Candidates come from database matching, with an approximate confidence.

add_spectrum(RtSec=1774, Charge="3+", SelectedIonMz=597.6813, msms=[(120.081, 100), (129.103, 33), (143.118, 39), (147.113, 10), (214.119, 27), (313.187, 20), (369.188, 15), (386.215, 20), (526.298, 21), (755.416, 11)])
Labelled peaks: y3 = 386.215, y6 = 755.416, b2 = 214.119, b3 = 313.187, b5 = 526.298, y3-NH3 = 369.188, a1 = 129.103
Match: (cam)-VGVVNIGQVLQQIPNR
P(correct): 40%

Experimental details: Protein cleavage by trypsin. Spectra from Q Exactive.